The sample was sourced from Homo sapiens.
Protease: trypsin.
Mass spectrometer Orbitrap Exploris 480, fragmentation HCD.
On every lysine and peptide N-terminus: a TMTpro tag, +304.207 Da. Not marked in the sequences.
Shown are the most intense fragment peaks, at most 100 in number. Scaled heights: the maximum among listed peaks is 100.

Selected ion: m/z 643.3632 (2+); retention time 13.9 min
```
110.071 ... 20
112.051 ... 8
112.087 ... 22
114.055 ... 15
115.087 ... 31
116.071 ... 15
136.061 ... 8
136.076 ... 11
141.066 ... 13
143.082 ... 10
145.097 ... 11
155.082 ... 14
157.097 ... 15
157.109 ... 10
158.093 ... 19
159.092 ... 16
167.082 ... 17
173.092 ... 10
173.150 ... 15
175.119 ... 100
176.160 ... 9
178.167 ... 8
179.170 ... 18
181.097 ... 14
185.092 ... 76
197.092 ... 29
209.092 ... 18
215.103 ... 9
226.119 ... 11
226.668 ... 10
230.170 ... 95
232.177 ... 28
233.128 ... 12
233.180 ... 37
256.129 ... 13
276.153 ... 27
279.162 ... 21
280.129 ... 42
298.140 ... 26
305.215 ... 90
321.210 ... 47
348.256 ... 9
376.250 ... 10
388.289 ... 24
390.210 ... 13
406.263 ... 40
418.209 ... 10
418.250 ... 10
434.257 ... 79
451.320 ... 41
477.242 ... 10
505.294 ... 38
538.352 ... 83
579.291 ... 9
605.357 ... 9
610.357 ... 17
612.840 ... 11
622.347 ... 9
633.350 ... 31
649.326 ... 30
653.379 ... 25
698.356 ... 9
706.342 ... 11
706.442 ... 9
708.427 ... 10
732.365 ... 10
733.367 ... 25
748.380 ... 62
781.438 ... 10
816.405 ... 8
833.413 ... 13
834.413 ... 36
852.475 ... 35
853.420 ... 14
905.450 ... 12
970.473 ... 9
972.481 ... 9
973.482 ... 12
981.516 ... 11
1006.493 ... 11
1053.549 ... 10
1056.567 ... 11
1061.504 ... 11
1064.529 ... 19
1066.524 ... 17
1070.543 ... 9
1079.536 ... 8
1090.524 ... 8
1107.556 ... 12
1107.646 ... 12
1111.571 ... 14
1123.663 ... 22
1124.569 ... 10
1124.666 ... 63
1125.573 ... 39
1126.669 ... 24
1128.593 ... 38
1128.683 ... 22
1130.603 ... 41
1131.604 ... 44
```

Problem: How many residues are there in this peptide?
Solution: It contains 8 residues.

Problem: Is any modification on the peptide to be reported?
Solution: No, none.

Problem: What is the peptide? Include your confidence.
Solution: EAQLIHDR, probability 0.90

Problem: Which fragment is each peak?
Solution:
ion	m/z
imm(H)	110.071
imm(R-17)	112.087
y1-18	157.109
y1-17	158.093
y1	175.119
tag ion	305.215
a1	406.263
b1	434.257
b2	505.294
a3	605.357
b3	633.350
y5	653.379
y6	781.438
y7	852.475

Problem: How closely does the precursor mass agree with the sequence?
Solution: Expected m/z 643.3628; deviation +0.6 ppm.

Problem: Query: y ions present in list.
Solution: y1, y5, y6 and y7.

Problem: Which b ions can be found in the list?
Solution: b1, b2 and b3.

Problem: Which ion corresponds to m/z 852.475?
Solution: m/z 852.475 corresponds to y7, i.e. the last 7 residues (AQLIHDR), charge 1+.